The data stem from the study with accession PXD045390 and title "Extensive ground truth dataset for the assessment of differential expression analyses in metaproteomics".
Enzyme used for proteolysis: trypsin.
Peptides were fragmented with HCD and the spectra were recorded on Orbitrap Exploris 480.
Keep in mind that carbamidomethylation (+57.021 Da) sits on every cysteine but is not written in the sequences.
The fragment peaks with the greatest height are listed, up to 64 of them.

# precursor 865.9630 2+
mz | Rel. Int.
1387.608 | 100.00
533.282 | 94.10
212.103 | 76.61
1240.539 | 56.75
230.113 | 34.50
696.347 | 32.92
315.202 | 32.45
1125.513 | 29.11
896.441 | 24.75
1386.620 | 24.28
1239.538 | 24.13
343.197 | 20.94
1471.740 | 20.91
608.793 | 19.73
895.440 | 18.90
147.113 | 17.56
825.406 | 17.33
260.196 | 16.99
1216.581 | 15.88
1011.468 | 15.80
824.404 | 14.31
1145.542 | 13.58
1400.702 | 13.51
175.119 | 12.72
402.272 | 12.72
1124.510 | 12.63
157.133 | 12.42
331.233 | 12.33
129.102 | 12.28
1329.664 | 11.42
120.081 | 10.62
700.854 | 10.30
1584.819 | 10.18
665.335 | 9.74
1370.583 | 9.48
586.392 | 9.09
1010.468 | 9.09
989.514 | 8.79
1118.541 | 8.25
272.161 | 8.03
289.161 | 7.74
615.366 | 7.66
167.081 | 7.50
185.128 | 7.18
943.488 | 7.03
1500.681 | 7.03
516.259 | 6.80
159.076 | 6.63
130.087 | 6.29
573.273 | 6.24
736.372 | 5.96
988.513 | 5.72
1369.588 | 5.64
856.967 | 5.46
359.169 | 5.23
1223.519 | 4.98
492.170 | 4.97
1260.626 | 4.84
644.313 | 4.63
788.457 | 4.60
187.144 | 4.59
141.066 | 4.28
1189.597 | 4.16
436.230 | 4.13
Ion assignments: 129.102: y1-H2O; 130.087: y1-NH3; 147.113: y1; 260.196: y2; 272.161: int(AIS); 331.233: y3; 402.272: y4; 573.273: b11 2+; 586.392: y6; 608.793: b12 2+; 615.366: y12 2+; 665.335: b13 2+; 700.854: b14 2+; 736.372: b15 2+; 788.457: y8; 856.967: precursor-H2O 2+; 943.488: b9; 1145.542: b11; 1216.581: b12; 1329.664: b13; 1400.702: b14; 1471.740: b15; 1584.819: b16
Putative peptide: VSEADRTAISDAIAALK
How sure: 99%
PTMs: none; Calculated monoisotopic mass: 1729.9210 Da; Mass error: -5.5 ppm; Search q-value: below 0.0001; Precursor neutral mass: 1729.911 Da
Probable co-eluting peptide: ASAIFDNDAQYPFNR (2+, m/z 864.90): 159.076: b2; 175.119: y1; 230.113: b3; 289.161: y2; 343.197: b4; 436.230: y3; 533.282: y4; 696.347: y5; 824.404: y6; 895.440: y7; 1010.468: y8; 1124.510: y9; 1239.538: y10